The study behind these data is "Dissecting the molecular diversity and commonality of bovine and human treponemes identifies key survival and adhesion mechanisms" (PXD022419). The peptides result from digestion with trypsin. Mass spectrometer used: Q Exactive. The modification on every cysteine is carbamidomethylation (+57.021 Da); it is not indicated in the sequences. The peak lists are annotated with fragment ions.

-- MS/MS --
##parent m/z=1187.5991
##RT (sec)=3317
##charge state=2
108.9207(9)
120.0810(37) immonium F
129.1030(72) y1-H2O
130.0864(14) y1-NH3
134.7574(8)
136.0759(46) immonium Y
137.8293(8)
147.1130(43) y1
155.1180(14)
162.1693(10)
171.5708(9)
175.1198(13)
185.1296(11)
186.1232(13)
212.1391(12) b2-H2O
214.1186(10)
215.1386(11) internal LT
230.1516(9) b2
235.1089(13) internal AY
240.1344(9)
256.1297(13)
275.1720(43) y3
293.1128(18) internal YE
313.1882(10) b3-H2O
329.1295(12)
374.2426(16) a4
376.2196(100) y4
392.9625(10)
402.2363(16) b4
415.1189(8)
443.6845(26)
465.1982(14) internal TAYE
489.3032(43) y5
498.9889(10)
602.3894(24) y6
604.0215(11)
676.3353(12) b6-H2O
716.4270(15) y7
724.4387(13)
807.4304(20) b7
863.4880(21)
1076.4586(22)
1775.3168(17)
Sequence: KTTAYELTTDTNGDFNILTGAK (0.90)
Error: +5.8 ppm | Matched intensity: 68% | Bonds covered: 9 of 21 | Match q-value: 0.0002 | Protein: Uncharacterized protein (HMPREF9195_00473, A0AA87TFP1) | Position in protein: 137-158 | Neutral mass: 2373.184 Da